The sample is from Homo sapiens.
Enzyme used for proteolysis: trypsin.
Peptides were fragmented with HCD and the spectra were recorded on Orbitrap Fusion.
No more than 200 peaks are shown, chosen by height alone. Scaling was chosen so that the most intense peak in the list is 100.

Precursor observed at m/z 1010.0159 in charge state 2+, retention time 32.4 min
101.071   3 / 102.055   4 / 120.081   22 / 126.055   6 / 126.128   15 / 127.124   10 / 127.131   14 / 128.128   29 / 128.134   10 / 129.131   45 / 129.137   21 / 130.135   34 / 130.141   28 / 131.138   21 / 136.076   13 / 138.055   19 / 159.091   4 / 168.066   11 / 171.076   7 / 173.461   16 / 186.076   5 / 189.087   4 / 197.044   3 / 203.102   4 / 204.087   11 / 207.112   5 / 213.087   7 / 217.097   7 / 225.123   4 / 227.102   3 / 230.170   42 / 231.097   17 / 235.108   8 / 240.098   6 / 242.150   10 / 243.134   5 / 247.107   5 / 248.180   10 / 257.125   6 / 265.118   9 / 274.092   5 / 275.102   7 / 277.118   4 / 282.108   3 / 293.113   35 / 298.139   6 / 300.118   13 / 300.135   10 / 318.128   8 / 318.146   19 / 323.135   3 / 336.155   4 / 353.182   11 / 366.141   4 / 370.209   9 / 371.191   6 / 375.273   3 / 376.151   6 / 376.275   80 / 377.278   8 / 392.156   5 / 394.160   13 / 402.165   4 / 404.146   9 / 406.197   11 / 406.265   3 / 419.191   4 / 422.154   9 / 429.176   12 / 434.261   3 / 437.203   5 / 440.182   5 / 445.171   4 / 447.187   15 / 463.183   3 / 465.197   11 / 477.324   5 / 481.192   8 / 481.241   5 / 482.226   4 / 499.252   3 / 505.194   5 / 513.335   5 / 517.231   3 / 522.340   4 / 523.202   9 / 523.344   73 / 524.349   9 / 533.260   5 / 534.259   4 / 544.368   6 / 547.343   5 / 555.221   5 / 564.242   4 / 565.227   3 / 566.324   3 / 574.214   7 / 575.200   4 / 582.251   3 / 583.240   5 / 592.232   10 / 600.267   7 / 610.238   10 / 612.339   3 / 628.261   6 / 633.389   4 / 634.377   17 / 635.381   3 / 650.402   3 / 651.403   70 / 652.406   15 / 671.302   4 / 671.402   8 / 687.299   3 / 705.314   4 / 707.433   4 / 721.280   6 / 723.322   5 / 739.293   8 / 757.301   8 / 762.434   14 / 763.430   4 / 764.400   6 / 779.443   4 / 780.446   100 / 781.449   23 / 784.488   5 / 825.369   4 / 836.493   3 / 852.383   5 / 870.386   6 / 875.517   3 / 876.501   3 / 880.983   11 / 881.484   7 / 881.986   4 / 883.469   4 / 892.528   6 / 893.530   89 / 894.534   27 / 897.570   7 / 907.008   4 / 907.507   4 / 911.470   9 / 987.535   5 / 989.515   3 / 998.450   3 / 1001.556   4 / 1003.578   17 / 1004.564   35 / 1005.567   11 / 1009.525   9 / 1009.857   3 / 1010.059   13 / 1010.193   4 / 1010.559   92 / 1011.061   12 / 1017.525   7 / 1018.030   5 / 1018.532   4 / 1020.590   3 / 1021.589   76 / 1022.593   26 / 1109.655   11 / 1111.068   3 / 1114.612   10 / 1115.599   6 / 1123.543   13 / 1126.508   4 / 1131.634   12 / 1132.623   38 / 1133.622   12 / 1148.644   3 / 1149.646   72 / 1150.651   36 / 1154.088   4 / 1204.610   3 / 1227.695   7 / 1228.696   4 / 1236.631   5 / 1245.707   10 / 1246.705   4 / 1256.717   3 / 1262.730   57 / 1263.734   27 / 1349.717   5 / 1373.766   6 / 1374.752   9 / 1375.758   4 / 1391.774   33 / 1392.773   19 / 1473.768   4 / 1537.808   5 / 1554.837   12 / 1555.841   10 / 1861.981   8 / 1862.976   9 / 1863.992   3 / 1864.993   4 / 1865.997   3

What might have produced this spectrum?
FSTEYELQQLEQFK[TMT6plex] - high

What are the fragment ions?
376.275 is y(1) | 523.344 is y(2) | 651.403 is y(3) | 780.446 is y(4) | 893.530 is y(5) | 1021.589 is y(6) | 1149.646 is y(7) | 1262.730 is y(8) | 1391.774 is y(9) | 1554.837 is y(10) | 235.108 is b(2) | 336.155 is b(3) | 465.197 is b(4) | 628.261 is b(5) | 757.301 is b(6) | 870.386 is b(7) | 998.450 is b(8) | 1126.508 is b(9) | 633.389 is y(3)-H2O | 634.377 is y(3)-NH3 | 762.434 is y(4)-H2O | 875.517 is y(5)-H2O | 876.501 is y(5)-NH3 | 1003.578 is y(6)-H2O | 1004.564 is y(6)-NH3 | 1131.634 is y(7)-H2O | 1132.623 is y(7)-NH3 | 566.324 is y(7)-H2O^2+ | 1245.707 is y(8)-NH3 | 1373.766 is y(9)-H2O | 1374.752 is y(9)-NH3 | 1537.808 is y(10)-NH3 | 217.097 is b(2)-H2O | 318.146 is b(3)-H2O | 447.187 is b(4)-H2O | 739.293 is b(6)-H2O | 852.383 is b(7)-H2O | 207.112 is a(2) | 437.203 is a(4) | 600.267 is a(5) | 171.076 is internal ST-H2O | 189.087 is internal ST | 203.102 is internal TE-CO | 213.087 is internal TE-H2O | 225.123 is internal EL-H2O | 231.097 is internal TE | 242.150 is internal LQ | 243.134 is internal EL | 257.125 is internal QQ | 265.118 is internal EY-CO | 275.102 is internal EY-H2O | 293.113 is internal EY | 300.118 is internal STE-H2O | 318.128 is internal STE | 353.182 is internal ELQ-H2O | 370.209 is internal LQQ | 371.191 is internal ELQ | 376.151 is internal TEY-H2O | 394.160 is internal TEY | 404.146 is internal EYE-H2O | 406.197 is internal YEL | 422.154 is internal EYE | 481.192 is internal STEY | 499.252 is internal ELQQ | 523.202 is internal TEYE | 534.259 is internal YELQ | 101.071 is Q immonium | 102.055 is E immonium | 120.081 is F immonium | 136.076 is Y immonium | 230.170 is whole tag | 126.128 is tag reporter | 127.124 is tag reporter | 127.131 is tag reporter | 128.128 is tag reporter | 128.134 is tag reporter | 129.131 is tag reporter | 129.137 is tag reporter | 130.135 is tag reporter | 130.141 is tag reporter | 131.138 is tag reporter | 377.278 is y(1) iso1 | 524.349 is y(2) iso1 | 635.381 is y(3)-NH3 iso1 | 652.406 is y(3) iso1 | 781.449 is y(4) iso1 | 894.534 is y(5) iso1 | 1005.567 is y(6)-NH3 iso1 | 1022.593 is y(6) iso1 | 1133.622 is y(7)-NH3 iso1 | 1150.651 is y(7) iso1 | 1246.705 is y(8)-NH3 iso1 | 1263.734 is y(8) iso1 | 1375.758 is y(9)-NH3 iso1 | 1392.773 is y(9) iso1 | 1555.841 is y(10) iso1